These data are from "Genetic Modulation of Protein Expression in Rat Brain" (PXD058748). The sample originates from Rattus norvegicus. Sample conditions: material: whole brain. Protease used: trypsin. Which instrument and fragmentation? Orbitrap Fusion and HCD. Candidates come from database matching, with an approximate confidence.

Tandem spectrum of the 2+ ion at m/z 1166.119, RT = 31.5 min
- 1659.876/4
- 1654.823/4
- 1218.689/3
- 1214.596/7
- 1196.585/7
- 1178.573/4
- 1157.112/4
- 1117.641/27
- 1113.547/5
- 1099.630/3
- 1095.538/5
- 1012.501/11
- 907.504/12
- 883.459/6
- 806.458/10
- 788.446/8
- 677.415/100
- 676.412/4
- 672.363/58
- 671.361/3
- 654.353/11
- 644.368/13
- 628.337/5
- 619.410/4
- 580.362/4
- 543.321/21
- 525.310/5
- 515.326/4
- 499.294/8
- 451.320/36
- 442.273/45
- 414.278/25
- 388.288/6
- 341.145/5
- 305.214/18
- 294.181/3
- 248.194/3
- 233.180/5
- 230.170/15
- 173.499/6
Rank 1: [+304.2071]-HTEPNETTPLTEPEK[+304.2071] (99%)
PTMs: a TMTpro tag on the N-terminus and a TMTpro tag on K15
Molecular formula: C89[13C]14H165N21[15N]4O35
Calculated mass: 2330.2251 Da
Matched intensity: 87%
Backbone bonds with an ion: 12 of 14
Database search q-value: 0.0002
Protein match: Neural cell adhesion molecule 1 (Ncam1, P13596)
Residues: 806-820
Order taken from the database: P4-N5, P9-L10
Labelled peaks: 305.214 cleaved tag; 341.145 internal EPN; 414.278 a1; 442.273 b1; 451.320 y1; 515.326 a2; 525.310 b2-H2O; 543.321 b2; 580.362 y2; 644.368 a3; 654.353 b3-H2O; 672.363 b3; 677.415 y3; 788.446 y4-H2O; 806.458 y4; 883.459 b5; 907.504 y5; 1012.501 b6; 1095.538 b7-H2O; 1099.630 y7-H2O; 1113.547 b7; 1117.641 y7; 1157.112 precursor-H2O²⁺; 1196.585 b8-H2O; 1214.596 b8; 1218.689 y8; 1654.823 b12; 1659.876 y12